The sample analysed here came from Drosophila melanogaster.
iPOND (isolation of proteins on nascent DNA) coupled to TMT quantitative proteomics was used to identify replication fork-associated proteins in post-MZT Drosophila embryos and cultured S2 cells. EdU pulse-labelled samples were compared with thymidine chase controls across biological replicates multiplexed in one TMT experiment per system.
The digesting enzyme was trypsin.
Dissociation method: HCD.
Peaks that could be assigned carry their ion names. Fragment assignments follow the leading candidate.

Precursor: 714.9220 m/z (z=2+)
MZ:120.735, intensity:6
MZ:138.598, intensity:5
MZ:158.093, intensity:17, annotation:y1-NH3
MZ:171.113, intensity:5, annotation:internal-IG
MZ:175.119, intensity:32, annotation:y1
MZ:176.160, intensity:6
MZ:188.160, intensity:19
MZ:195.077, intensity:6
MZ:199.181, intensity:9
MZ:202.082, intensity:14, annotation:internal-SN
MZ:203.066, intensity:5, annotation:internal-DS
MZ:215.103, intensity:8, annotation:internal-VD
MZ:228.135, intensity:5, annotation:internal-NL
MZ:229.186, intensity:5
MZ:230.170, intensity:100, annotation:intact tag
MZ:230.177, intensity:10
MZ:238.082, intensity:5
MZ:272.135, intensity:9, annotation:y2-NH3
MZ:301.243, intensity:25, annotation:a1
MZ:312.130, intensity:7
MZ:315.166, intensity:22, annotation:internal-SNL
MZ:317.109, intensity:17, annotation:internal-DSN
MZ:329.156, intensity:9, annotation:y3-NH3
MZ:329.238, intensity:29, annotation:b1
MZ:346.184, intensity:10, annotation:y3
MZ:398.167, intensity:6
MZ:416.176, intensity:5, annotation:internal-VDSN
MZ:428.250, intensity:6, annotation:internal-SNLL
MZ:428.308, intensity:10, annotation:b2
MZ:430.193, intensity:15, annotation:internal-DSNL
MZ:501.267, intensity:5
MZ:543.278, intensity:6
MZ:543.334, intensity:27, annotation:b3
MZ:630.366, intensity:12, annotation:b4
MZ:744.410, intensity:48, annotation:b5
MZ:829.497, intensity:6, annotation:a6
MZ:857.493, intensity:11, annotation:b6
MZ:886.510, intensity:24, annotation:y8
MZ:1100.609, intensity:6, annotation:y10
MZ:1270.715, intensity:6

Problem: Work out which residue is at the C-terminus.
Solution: Arginine, R.

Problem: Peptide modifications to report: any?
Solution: Yes - a TMT 6/10/11-plex tag on the N-terminus.

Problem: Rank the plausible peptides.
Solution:
1) (+229.16)-VVDSNLLIGNR [99%]

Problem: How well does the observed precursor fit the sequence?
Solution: We calculate m/z 714.9222, so the error is -0.3 ppm.

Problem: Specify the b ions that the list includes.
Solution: b1, b2, b3, b4, b5 and b6.